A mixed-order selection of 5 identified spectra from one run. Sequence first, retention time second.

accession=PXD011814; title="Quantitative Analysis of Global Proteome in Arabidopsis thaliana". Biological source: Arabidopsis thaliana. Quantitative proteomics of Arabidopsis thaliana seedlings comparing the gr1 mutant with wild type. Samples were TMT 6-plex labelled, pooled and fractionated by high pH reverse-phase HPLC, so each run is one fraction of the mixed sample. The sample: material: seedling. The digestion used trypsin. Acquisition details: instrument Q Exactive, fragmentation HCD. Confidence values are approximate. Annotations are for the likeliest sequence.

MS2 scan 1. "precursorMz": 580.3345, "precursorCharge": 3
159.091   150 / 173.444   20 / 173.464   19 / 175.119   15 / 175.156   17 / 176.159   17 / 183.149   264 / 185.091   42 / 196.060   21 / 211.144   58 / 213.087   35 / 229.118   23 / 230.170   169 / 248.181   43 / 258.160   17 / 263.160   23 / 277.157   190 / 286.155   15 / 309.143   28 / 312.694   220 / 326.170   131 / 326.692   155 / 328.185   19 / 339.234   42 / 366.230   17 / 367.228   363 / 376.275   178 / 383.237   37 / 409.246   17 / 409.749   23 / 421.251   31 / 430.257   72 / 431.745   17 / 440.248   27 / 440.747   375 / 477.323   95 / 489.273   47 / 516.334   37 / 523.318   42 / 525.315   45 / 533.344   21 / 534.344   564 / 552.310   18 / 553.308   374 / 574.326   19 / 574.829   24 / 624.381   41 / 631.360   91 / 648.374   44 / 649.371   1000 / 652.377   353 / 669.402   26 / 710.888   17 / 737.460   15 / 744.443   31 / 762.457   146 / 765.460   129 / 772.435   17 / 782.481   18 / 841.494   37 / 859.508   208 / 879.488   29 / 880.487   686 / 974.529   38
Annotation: 376.275 y1 +K(tmt) | 477.323 y2 +T | 534.344 y3 +G | 649.371 y4 +D | 762.457 y5 +I | 859.508 y6 +P | 430.257 y6++ | 974.529 y7 +D | 367.228 b1 +(tmt)-H | 553.308 b2 +W | 277.157 b2++ | 652.377 b3 +V | 326.692 b3++ | 765.460 b4 +L | 383.237 b4++ | 880.487 b5 +D | 440.747 b5++ | 489.273 b6++ +P | 516.334 y3-H2O | 631.360 y4-H2O | 744.443 y5-H2O | 841.494 y6-H2O | 421.251 y6-H2O++ | 431.745 b5-H2O++ | 339.234 a1 | 525.315 a2 | 624.381 a3 | 737.460 a4 | 574.326 prec-H2O+++ | 183.149 internal PI-CO | 185.091 internal DP-CO | 211.144 internal PI | 213.087 internal DP | 229.118 internal LD | 258.160 internal WV-CO | 286.155 internal WV | 326.170 internal LDP | 328.185 internal VLD | 159.091 imm W | 230.170 tag ion
Peptide matches:
- (tmt)-HWVLDPIDGTK(tmt) (99%)
tR = 26.7 min

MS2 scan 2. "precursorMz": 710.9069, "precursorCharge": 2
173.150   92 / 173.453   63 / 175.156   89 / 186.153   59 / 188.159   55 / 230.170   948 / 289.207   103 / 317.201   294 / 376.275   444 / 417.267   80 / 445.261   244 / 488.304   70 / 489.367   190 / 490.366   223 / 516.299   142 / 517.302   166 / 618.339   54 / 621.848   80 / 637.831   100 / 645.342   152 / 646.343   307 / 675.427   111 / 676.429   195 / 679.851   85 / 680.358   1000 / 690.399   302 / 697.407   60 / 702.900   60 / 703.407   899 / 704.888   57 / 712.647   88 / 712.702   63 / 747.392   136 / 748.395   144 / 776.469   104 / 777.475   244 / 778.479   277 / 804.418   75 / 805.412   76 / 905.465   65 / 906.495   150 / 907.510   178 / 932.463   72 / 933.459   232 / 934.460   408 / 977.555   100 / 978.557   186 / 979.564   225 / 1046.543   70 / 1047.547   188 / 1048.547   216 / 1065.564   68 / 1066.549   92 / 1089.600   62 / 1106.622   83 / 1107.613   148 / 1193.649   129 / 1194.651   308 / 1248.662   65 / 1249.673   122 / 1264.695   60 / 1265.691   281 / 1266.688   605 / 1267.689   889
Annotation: 376.275 y1 +K(tmt) | 489.367 y2 +I | 675.427 y4 +GE | 776.469 y5 +T | 317.201 b1 +(tmt)-S | 445.261 b2 +Q | 516.299 b3 +A | 645.342 b4 +E | 932.463 b7 +TGE | 289.207 a1 | 417.267 a2 | 488.304 a3 | 230.170 tag ion
Peptide matches:
- (tmt)-SQAETGEIK(tmt) (99%)
tR = 15.4 min

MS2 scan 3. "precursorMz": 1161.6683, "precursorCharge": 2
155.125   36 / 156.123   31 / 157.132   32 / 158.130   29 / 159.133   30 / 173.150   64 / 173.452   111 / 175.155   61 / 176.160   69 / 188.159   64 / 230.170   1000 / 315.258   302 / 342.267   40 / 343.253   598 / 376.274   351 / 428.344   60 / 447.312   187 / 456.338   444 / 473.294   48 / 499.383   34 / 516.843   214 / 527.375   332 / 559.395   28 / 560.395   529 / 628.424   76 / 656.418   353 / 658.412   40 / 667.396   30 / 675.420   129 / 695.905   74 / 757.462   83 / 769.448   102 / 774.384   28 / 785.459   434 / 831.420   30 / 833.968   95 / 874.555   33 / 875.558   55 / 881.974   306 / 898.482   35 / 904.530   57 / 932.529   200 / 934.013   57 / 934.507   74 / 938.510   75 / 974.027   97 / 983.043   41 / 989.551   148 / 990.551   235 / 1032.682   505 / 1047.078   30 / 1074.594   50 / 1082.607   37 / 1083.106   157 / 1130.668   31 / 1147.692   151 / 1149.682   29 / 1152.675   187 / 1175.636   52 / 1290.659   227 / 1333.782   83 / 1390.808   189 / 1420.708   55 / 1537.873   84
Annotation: 376.274 y1 +K(tmt) | 447.312 y2 +A | 560.395 y3 +L | 675.420 y4 +D | 1032.682 y5 +K(tmt) | 1147.692 y6 +D | 1333.782 y7 +W | 667.396 y7++ | 1390.808 y8 +G | 695.905 y8++ | 1537.873 y9 +F | 769.448 y9++ | 833.968 y10++ +E | 898.482 y11++ +E | 934.013 y12++ +A | 990.551 y13++ +L | 343.253 b1 +(tmt)-I | 456.338 b2 +L | 527.375 b3 +A | 656.418 b4 +E | 785.459 b5 +E | 932.529 b6 +F | 989.551 b7 +G | 1175.636 b8 +W | 1290.659 b9 +D | 881.974 b11++ +K(tmt)D | 938.510 b12++ +L | 974.027 b13++ +A | 1130.668 y6-NH3 | 315.258 a1 | 428.344 a2 | 499.383 a3 | 628.424 a4 | 757.462 a5 | 904.530 a6 | 1152.675 prec-H2O++ | 473.294 internal DK(tmt) | 230.170 tag ion | 934.507 y12++ isotope
Peptide matches:
- (tmt)-ILAEEFGWDK(tmt)DLAK(tmt) (99%)
tR = 32.6 min

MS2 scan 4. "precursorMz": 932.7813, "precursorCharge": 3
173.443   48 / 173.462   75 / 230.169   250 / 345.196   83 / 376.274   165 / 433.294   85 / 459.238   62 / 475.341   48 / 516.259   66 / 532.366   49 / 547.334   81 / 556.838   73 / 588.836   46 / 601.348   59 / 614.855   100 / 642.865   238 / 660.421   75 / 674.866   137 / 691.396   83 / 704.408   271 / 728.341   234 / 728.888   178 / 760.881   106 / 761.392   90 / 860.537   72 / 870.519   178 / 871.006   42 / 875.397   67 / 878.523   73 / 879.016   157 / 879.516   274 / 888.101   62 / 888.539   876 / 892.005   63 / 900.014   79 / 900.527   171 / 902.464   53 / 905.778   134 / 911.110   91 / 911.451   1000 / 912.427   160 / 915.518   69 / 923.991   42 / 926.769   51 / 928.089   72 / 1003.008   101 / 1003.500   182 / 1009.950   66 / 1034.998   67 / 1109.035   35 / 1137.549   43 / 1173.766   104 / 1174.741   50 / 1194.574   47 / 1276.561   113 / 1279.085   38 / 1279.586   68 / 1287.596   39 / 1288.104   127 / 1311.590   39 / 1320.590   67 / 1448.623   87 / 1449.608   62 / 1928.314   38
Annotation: 376.274 y1 +K(tmt) | 547.334 y3 +GN | 660.421 y4 +L | 588.836 y8++ | 674.866 y10++ +GD | 760.881 y12++ +GD | 1034.998 y18++ | 345.196 b1 +(tmt)-D | 459.238 b2 +N | 516.259 b3 +G | 728.341 b5 +PD | 875.397 b6 +F | 1276.561 b11 | 1448.623 b13 +GD | 556.838 y8-CH4SO++ | 642.865 y10-CH4SO++ | 728.888 y12-CH4SO++ | 926.769 prec-H2O+++ | 230.169 tag ion
Peptide matches:
- (tmt)-DNGPDFGAASDGDGDRNM(ox)VLGNK(tmt) (99%)
tR = 20.7 min

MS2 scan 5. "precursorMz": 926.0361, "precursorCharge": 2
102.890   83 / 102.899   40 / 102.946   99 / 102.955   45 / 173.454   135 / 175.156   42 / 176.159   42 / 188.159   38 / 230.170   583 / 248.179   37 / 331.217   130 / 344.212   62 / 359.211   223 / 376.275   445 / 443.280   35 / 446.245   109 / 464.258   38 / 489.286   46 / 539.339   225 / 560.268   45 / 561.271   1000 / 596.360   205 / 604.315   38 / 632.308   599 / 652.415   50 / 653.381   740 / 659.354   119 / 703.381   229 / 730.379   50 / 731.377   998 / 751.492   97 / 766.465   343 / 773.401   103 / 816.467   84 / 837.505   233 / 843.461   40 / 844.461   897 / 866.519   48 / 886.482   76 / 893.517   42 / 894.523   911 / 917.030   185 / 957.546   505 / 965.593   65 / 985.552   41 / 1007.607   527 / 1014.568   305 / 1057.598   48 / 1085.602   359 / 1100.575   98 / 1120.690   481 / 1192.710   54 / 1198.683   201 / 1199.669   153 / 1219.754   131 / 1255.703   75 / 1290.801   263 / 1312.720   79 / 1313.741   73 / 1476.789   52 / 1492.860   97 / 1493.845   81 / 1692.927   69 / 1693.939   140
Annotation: 376.275 y1 +K(tmt) | 539.339 y2 +Y | 596.360 y3 +G | 653.381 y4 +G | 766.465 y5 +I | 837.505 y6 +A | 894.523 y7 +G | 1007.607 y8 +L | 1120.690 y9 +L | 1219.754 y10 +V | 1290.801 y11 +A | 1492.860 y13 +SD | 359.211 b1 +(tmt)-E | 446.245 b2 +S | 561.271 b3 +D | 632.308 b4 +A | 731.377 b5 +V | 844.461 b6 +L | 957.546 b7 +L | 1014.568 b8 +G | 1085.602 b9 +A | 1198.683 b10 +I | 1255.703 b11 +G | 1312.720 b12 +G | 331.217 a1 | 604.315 a4 | 703.381 a5 | 816.467 a6 | 917.030 prec-H2O++ | 230.170 tag ion
Peptide matches:
- (tmt)-ESDAVLLGAIGGYK(tmt) (99%)
tR = 32.0 min